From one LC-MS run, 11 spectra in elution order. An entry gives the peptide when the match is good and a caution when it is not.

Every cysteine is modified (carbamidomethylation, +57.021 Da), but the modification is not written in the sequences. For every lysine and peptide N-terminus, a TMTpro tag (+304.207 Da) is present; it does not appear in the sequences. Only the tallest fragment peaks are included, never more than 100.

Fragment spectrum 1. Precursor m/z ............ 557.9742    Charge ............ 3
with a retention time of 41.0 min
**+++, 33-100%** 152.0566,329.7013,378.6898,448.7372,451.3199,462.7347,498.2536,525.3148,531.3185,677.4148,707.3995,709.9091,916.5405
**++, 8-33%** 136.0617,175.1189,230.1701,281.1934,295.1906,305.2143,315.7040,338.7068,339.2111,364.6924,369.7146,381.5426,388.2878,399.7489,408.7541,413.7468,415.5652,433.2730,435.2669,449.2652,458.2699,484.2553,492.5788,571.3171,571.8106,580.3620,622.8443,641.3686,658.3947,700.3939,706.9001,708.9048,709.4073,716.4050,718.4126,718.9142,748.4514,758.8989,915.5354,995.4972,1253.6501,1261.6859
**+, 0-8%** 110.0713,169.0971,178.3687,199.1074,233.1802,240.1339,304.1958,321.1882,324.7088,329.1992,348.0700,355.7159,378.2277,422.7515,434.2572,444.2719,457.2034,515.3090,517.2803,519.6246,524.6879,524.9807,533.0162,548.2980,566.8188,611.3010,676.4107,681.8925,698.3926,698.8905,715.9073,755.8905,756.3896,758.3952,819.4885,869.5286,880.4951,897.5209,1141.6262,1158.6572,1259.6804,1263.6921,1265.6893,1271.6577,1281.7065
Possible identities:
  QRS[Phospho]PAAPEK, 99%
Precursor error: +0.3 ppm
Peak annotations: int. PAA (240.1339); b2++ (295.1906); tag ion (305.2143); b3-H3PO4++ (329.7013); y3++ (339.2111); b4-H3PO4++ (378.2277); b3++ (378.6898); b5-H3PO4++ (413.7468); b1+ (433.2730); b6-H3PO4++ (449.2652); y1+ (451.3199); b5++ (462.7347); b6++ (498.2536); precursor-H3PO4+++ (525.3148); y2+ (580.3620); b8++ (611.3010); b3-H3PO4+ (658.3947); y3+ (677.4148); y4+ (748.4514); y5+ (819.4885); b6-H3PO4+ (897.5209); y6+ (916.5405); b6+ (995.4972)

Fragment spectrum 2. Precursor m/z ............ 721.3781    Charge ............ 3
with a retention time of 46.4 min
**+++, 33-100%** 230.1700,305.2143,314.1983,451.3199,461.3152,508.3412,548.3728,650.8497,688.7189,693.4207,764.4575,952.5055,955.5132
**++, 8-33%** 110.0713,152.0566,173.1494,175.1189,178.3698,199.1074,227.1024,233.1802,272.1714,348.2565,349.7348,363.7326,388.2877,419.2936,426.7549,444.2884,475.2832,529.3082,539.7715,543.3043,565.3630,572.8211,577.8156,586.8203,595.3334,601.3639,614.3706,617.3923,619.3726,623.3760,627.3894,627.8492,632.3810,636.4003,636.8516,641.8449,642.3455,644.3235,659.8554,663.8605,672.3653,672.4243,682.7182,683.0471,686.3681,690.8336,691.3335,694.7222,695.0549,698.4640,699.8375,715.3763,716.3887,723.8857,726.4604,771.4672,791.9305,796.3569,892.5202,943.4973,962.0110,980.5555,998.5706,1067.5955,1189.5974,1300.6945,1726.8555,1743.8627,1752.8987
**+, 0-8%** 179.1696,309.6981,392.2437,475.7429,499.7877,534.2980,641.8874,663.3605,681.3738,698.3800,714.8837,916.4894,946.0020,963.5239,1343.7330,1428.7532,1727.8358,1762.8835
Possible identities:
  RPS[Phospho]VGSQSSQAGQGK, 99%
Precursor error: -0.6 ppm
Peak annotations: tag ion (305.2143); b3-H3PO4++ (314.1983); b4-H3PO4++ (363.7326); b5-H3PO4++ (392.2437); y1+ (451.3199); b1+ (461.3152); b6-H2O++ (475.7429); b7-H3PO4++ (499.7877); y2+ (508.3412); b7-H2O++ (539.7715); b8-H3PO4++ (543.3043); b9-H3PO4++ (586.8203); y3-NH3+ (619.3726); b3-H3PO4+ (627.3894); y3+ (636.4003); b10-H3PO4++ (650.8497); b11-H3PO4++ (686.3681); precursor-H3PO4+++ (688.7189); b10-H2O++ (690.8336); b10-H2O++ iso1 (691.3335); y4+ (693.4207); b10++ (699.8375); b12-H3PO4++ (714.8837); precursor-H2O+++ (715.3763); b4-H3PO4+ (726.4604); y5+ (764.4575); y6+ (892.5202); b7-H3PO4+ (998.5706); b10-H3PO4+ (1300.6945); b12-H3PO4+ (1428.7532)

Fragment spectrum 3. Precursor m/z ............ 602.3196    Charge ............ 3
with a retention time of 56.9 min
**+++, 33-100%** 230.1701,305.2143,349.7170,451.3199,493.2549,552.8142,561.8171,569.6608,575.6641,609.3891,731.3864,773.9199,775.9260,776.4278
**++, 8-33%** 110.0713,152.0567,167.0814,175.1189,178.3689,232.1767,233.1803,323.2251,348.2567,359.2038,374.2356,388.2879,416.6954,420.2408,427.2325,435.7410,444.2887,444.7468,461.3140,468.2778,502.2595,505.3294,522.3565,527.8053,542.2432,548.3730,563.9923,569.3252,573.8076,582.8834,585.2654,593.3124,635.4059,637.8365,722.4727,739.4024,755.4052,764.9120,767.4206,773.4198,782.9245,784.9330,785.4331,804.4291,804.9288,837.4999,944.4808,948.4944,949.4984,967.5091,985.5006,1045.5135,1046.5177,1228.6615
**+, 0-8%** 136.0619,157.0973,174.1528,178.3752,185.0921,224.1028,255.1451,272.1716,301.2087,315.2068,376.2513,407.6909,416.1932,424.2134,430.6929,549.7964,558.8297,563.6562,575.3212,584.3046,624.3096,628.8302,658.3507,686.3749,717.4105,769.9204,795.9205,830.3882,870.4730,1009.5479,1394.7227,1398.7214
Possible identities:
  RPAS[Phospho]GDDLSAK, 99%
Precursor error: -0.4 ppm
Peak annotations: tag ion (305.2143); b3++ (315.2068); b4-H3PO4++ (349.7170); b6-H3PO4++ (435.7410); y1+ (451.3199); b1+ (461.3140); b7-H3PO4++ (493.2549); y2-NH3+ (505.3294); y2+ (522.3565); b7++ (542.2432); b8-H3PO4++ (549.7964); precursor-H3PO4+++ (569.6608); b9-H3PO4++ (593.3124); y3+ (609.3891); b10-H3PO4++ (628.8302); y4+ (722.4727); y5+ (837.4999); b6-H3PO4+ (870.4730); b7-H3PO4+ (985.5006); y7+ (1009.5479)

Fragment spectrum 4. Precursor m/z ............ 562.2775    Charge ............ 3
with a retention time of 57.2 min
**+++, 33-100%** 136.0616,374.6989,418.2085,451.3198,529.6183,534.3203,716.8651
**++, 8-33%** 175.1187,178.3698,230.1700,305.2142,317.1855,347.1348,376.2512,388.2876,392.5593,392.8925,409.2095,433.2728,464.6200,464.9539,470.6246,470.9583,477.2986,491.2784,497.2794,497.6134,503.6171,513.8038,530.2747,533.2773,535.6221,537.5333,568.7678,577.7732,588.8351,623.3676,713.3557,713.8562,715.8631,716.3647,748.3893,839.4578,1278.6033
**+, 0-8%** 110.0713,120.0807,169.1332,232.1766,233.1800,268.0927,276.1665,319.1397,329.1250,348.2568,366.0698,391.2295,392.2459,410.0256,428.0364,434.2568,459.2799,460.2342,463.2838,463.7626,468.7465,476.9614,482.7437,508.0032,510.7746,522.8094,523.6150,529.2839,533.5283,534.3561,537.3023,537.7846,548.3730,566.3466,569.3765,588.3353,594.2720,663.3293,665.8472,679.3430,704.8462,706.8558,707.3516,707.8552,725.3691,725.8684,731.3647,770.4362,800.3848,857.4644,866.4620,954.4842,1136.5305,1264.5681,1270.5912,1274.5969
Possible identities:
  RGDDS[Phospho]FGDK, 99%
Precursor error: -0.5 ppm
Peak annotations: immonium F (120.0807); tag ion (305.2142); b3++ (317.1855); b4++ (374.6989); b5-H3PO4++ (409.2095); y1+ (451.3198); b6-H3PO4++ (482.7437); precursor-H3PO4+++ (529.6183); y2+ (566.3466); b8-H3PO4++ (568.7678); y3+ (623.3676); b4-NH3+ (731.3647); b4+ (748.3893); y4+ (770.4362); y5-H3PO4+ (839.4578); y6-H3PO4+ (954.4842); b8-H3PO4+ (1136.5305)

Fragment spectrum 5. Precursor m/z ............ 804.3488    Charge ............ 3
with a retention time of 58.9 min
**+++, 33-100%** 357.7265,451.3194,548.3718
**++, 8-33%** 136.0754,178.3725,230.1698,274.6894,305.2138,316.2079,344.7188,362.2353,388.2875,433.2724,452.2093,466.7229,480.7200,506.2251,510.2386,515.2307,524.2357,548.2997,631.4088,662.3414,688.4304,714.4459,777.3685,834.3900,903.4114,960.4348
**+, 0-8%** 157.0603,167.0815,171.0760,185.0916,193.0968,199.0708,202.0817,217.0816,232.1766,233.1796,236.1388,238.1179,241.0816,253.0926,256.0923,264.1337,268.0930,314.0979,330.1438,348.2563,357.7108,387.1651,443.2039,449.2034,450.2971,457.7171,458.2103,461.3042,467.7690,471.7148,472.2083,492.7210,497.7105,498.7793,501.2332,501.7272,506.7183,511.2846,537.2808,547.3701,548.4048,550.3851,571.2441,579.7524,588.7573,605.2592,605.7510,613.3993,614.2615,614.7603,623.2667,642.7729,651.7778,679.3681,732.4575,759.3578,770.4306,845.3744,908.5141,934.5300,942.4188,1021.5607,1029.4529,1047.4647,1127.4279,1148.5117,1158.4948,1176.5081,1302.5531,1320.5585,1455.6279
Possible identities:
  GADNDGS[Phospho]GSESGYTT[Phospho]PK, 98%
Precursor error: +0.9 ppm
Peak annotations: immonium Y (136.0754); int. SE-H2O (199.0708); int. SE (217.0816); y2++ (274.6894); tag ion (305.2138); y3-H3PO4++ (316.2079); b1+ (362.2353); b2+ (433.2724); y1+ (451.3194); b3+ (548.2997); y2+ (548.3718); y3-H3PO4+ (631.4088); b4+ (662.3414); y4-H3PO4+ (732.4575); b5-H2O+ (759.3578); b5+ (777.3685); b6+ (834.3900); b7-H3PO4+ (903.4114); b8-H3PO4+ (960.4348); b9-H3PO4+ (1047.4647); b9-H2O+ (1127.4279); b10-H3PO4+ (1176.5081); b12-H3PO4+ (1320.5585)

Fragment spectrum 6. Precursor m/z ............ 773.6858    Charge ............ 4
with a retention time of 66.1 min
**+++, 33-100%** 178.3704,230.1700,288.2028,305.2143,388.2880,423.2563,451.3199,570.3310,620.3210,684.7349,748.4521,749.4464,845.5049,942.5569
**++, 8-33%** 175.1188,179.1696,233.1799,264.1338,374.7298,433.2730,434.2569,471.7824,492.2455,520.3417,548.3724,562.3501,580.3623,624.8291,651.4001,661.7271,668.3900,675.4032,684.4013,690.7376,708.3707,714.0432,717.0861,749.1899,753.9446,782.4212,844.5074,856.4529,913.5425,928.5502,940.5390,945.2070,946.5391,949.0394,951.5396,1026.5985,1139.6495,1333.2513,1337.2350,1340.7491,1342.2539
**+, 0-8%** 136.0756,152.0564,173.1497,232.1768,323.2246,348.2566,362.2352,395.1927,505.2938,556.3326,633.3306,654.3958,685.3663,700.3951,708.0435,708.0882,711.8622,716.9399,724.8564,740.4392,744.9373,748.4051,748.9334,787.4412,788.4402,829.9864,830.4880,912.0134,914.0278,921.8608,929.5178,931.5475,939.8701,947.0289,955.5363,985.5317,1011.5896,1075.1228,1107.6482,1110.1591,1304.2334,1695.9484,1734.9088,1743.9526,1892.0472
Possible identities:
  EADSKPVSQKS[Phospho]PPPAEK, 85%
  EADSKPVS[Phospho]QKSPPPAEK, 15%
Precursor error: +1.0 ppm
Peak annotations, taking the likeliest candidate: tag ion (305.2143); y4++ (374.7298); int. PPAE (395.1927); y5++ (423.2563); b1+ (434.2569); y1+ (451.3199); y6++ (471.7824); int. PPPAE (492.2455); b2+ (505.2938); int. SK (520.3417); y2-H2O+ (562.3501); b5++ (570.3310); y2+ (580.3623); b3+ (620.3210); y3+ (651.4001); b10+++ (661.7271); b7++ (668.3900); y4+ (748.4521); precursor-H3PO4++++ (749.1899); precursor-H3PO4++++ iso1 (749.4464); y10-H3PO4++ (829.9864); y10-H3PO4++ iso1 (830.4880); y5+ (845.5049); y6+ (942.5569); b11-H3PO4++ (1026.5985); b12-H3PO4++ (1075.1228); b5+ (1139.6495)

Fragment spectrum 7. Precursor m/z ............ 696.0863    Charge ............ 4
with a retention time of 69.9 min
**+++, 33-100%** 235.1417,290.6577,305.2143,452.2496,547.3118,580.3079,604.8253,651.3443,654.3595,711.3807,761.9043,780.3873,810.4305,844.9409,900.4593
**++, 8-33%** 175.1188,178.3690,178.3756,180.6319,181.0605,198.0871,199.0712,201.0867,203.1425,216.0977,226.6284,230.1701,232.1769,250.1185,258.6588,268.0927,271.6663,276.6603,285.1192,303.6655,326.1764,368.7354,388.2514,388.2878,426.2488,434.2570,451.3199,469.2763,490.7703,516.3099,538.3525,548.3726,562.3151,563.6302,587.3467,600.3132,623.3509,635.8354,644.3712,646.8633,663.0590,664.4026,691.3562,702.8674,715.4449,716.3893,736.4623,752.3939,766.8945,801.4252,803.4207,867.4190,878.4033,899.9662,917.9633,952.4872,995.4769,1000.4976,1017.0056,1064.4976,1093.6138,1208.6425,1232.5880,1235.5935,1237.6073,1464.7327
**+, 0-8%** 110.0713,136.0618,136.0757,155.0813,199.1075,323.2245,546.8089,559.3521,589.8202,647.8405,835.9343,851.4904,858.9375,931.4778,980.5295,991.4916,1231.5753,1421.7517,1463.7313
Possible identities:
  M[Oxidation]QAESQS[Phospho]PTNVDLEDKER, 99%
Precursor error: -0.9 ppm
Peak annotations: y1+ (175.1188); int. SQ-H2O (198.0871); int. PT (199.1075); int. AE (201.0867); int. SQ (216.0977); tag ion (305.2143); y3++ (368.7354); y4++ (426.2488); b1+ (452.2496); y5++ (490.7703); b2-CH4SO+ (516.3099); y6++ (547.3118); b2+ (580.3079); b3-CH4SO+ (587.3467); y7++ (604.8253); a3+ (623.3509); b3+ (651.3443); y8++ (654.3595); y9-NH3++ (702.8674); y9++ (711.3807); b4-CH4SO+ (716.3893); y3+ (736.4623); a4+ (752.3939); y10++ (761.9043); b4+ (780.3873); y11-H2O++ (801.4252); b5-CH4SO+ (803.4207); y11++ (810.4305); y12-H3PO4++ (844.9409); y4+ (851.4904); b5+ (867.4190); b6-CH4SO+ (931.4778); y14-H3PO4++ (952.4872); y5+ (980.5295); b6+ (995.4769); y15-H3PO4++ (1017.0056); b7-H3PO4+ (1064.4976); y6+ (1093.6138); y7+ (1208.6425); y9+ (1421.7517)

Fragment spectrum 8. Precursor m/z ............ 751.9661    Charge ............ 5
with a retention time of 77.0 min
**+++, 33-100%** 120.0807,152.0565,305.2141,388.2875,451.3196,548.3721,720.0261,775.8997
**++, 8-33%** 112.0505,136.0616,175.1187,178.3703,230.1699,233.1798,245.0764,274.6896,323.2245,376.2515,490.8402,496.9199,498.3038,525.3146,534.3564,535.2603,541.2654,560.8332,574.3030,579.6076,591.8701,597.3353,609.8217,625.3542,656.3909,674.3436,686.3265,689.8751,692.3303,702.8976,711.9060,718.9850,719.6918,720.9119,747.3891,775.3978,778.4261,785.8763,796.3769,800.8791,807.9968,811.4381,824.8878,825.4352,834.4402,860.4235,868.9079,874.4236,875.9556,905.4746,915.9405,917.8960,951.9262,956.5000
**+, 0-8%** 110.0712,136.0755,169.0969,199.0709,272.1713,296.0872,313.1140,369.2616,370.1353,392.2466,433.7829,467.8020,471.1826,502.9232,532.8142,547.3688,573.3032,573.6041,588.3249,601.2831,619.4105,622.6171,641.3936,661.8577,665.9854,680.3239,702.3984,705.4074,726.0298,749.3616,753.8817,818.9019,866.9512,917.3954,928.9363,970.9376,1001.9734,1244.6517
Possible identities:
  QKS[Phospho]DAEEDGVTGS[Phospho]QDEEDSKPK, 95%
  QKS[Phospho]DAEEDGVT[Phospho]GSQDEEDSKPK, 5%
Precursor error: -0.8 ppm
Peak annotations, taking the likeliest candidate: y2++ (274.6896); tag ion (305.2141); y1+ (451.3196); b3-H3PO4++ (467.8020); y3++ (490.8402); b4-H3PO4++ (525.3146); y4++ (534.3564); y2+ (548.3721); b5-H3PO4++ (560.8332); b4++ (574.3030); y5++ (591.8701); b5++ (609.8217); b6-H3PO4++ (625.3542); y6++ (656.3909); b6++ (674.3436); b7-H3PO4++ (689.8751); y7-H2O++ (711.9060); y7++ (720.9119); b8-H3PO4++ (747.3891); b9-H3PO4++ (775.8997); y8++ (778.4261); b8++ (796.3769); b9++ (824.8878); b10-H3PO4++ (825.4352); b10++ (874.4236); b11-H3PO4++ (875.9556); y11-H3PO4++ (905.4746); b11-H2O++ (915.9405)

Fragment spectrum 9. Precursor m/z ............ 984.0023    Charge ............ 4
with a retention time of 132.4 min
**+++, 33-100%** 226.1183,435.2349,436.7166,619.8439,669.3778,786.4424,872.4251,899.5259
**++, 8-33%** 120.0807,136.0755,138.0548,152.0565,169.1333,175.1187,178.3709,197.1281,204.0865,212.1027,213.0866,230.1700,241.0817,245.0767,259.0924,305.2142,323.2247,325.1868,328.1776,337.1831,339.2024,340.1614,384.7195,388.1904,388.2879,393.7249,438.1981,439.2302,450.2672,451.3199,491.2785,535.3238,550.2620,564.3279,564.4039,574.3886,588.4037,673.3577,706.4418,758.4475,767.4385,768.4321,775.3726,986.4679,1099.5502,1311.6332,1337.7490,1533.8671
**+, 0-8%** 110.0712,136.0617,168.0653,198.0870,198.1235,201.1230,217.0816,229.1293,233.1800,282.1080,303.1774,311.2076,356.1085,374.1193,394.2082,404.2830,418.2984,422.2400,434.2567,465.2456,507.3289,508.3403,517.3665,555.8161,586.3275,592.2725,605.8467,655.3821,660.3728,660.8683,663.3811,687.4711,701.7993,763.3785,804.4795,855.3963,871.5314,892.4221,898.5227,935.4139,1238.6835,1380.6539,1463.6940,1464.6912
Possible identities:
  GSHSLLPNQVPVPQLPVQSATS[Phospho]PDLNPPQDPYR, 85%
  GSHSLLPNQVPVPQLPVQS[Phospho]ATSPDLNPPQDPYR, 10%
Precursor error: +0.2 ppm
Peak annotations, taking the likeliest candidate: immonium H (110.0712); immonium Y (136.0755); int. VP-CO (169.1333); y1+ (175.1187); int. VP (197.1281); int. PQ-CO (198.1235); int. SL (201.1230); int. PN (212.1027); int. PD (213.0866); int. PQ (226.1183); tag ion (305.2142); int. LPN (325.1868); b4-H2O++ (328.1776); b4++ (337.1831); int. PQL (339.2024); int. PNQ (340.1614); b5-H2O++ (384.7195); y6++ (388.1904); b5++ (393.7249); int. PVPQ (422.2400); y3+ (435.2349); y7++ (436.7166); int. PPQD (438.1981); int. PNQV (439.2302); b6++ (450.2672); int. PVPQL (535.3238); y4+ (550.2620); b8++ (555.8161); b3+ (586.3275); b9++ (619.8439); b10-H2O++ (660.3728); b10-NH3++ (660.8683); int. PQLPVQ (663.3811); b10++ (669.3778); b4+ (673.3577); a5+ (758.4475); b12++ (767.4385); b5-H2O+ (768.4321); y6+ (775.3726); b5+ (786.4424); y7-NH3+ (855.3963); a6+ (871.5314); y7+ (872.4251); b6+ (899.5259); y8+ (986.4679); y9+ (1099.5502); b9+ (1238.6835); y11+ (1311.6332); b10+ (1337.7490); y12-H3PO4+ (1380.6539); b12+ (1533.8671)

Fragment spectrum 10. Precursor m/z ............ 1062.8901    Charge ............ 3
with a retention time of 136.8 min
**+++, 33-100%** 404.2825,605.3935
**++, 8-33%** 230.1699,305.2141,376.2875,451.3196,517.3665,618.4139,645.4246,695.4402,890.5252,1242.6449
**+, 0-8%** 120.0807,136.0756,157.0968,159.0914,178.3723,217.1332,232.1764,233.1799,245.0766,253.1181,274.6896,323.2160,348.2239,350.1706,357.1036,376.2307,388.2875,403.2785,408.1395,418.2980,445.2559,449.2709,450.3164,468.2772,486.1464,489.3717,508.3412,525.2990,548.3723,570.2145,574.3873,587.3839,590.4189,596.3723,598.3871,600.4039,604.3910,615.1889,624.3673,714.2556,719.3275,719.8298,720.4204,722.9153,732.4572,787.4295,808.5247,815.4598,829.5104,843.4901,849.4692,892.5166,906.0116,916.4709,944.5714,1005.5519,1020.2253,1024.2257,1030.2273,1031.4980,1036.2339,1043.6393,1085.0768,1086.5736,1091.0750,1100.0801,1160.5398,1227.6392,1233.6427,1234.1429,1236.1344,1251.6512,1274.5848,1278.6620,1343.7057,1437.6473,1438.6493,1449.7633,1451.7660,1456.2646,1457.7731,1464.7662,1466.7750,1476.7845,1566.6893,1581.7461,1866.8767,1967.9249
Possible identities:
  VLTPTQVMNRPSS[Phospho]ISWDGLDPGK, 60%
  VLTPTQVMNRPS[Phospho]SISWDGLDPGK, 40%
Peak annotations, taking the likeliest candidate: immonium W (159.0914); tag ion (305.2141); a1+ (376.2875); b1+ (404.2825); y1+ (451.3196); a2+ (489.3717); y2+ (508.3412); b2+ (517.3665); y3-H2O+ (587.3839); a3+ (590.4189); b3-H2O+ (600.4039); y3+ (605.3935); b3+ (618.4139); y4+ (720.4204); b10++ (722.9153); b13-H3PO4++ (849.4692); y6+ (890.5252); b14-H3PO4++ (906.0116); b6+ (944.5714); y7+ (1005.5519); precursor-H3PO4+++ (1030.2273); b7+ (1043.6393); b17-H3PO4++ (1100.0801); y20-H3PO4++ (1236.1344); b20-H3PO4++ (1242.6449); y9+ (1278.6620)

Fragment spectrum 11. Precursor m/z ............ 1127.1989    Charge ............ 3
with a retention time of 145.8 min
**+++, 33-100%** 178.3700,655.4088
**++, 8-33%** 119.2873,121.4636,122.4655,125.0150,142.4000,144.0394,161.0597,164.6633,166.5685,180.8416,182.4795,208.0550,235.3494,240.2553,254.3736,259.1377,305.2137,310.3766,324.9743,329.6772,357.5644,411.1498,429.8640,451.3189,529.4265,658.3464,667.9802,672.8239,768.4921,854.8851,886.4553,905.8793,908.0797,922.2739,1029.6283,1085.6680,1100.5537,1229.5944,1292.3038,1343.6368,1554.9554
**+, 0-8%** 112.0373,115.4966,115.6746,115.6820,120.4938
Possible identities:
  SHELDVDENPDS[Phospho]EVDDNGFLLGFK, 90%
Precursor error: -1.2 ppm
Peak annotations: tag ion (305.2137); b3++ (329.6772); y1+ (451.3189); y3+ (655.4088); b3+ (658.3464); y4+ (768.4921); b5+ (886.4553); y21+++ (908.0797); y7+ (1085.6680); b7+ (1100.5537); b8+ (1229.5944); b9+ (1343.6368)

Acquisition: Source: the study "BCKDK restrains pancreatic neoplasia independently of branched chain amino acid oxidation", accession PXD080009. Derived from Mus musculus. Conditions of this sample: material: pancreas tissue; extract: phosphopeptide enrichment (Fe-NTA). Digestion enzyme: trypsin. Setup: Orbitrap Fusion Lumos, HCD.